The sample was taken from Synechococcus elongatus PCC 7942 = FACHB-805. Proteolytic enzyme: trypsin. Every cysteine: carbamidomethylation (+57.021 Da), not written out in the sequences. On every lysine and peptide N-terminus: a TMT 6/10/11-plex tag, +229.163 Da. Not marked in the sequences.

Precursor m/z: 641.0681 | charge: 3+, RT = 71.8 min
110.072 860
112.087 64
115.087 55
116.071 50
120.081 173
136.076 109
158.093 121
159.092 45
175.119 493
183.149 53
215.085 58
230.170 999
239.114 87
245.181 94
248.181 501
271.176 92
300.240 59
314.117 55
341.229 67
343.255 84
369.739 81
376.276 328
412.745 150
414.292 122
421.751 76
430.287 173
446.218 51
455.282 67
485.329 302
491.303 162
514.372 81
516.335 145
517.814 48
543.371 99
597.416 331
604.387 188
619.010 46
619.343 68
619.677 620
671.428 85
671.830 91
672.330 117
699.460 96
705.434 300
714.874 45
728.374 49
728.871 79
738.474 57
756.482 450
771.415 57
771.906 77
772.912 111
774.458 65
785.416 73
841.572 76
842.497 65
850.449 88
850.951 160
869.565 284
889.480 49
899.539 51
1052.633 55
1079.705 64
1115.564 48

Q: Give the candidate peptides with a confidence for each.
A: LAAITGLPLHTLDK (confident, 99%)

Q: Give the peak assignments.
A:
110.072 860 Imm-H
112.087 64 n/a
115.087 55 n/a
116.071 50 n/a
120.081 173 n/a
136.076 109 n/a
158.093 121 n/a
159.092 45 n/a
175.119 493 n/a
183.149 53 n/a
215.085 58 n/a
230.170 999 cleaved tag
239.114 87 n/a
245.181 94 n/a
248.181 501 n/a
271.176 92 n/a
300.240 59 n/a
314.117 55 n/a
341.229 67 n/a
343.255 84 b1
369.739 81 n/a
376.276 328 y1
412.745 150 y5-18(2+)
414.292 122 b2
421.751 76 y5(2+)
430.287 173 n/a
446.218 51 n/a
455.282 67 n/a
485.329 302 b3
491.303 162 y2
514.372 81 n/a
516.335 145 n/a
517.814 48 y7-18(2+)
543.371 99 n/a
597.416 331 n/a
604.387 188 y3
619.010 46 n/a
619.343 68 n/a
619.677 620 n/a
671.428 85 n/a
671.830 91 n/a
672.330 117 n/a
699.460 96 b5
705.434 300 y4
714.874 45 n/a
728.374 49 n/a
728.871 79 n/a
738.474 57 b6-18
756.482 450 b6
771.415 57 n/a
771.906 77 n/a
772.912 111 n/a
774.458 65 n/a
785.416 73 n/a
841.572 76 a7
842.497 65 y5
850.449 88 n/a
850.951 160 n/a
869.565 284 b7
889.480 49 n/a
899.539 51 n/a
1052.633 55 y7
1079.705 64 b9
1115.564 48 n/a

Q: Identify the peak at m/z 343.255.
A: That peak, m/z 343.255, is b1: the first residue (L), charge 1+.

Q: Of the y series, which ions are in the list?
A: y1, y2, y3, y4, y5 and y7.

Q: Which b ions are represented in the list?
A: b1, b2, b3, b5, b6, b7 and b9.

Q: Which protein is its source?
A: Adenylate kinase (Synpcc7942_1634, Q31MQ5), residues 21 to 34.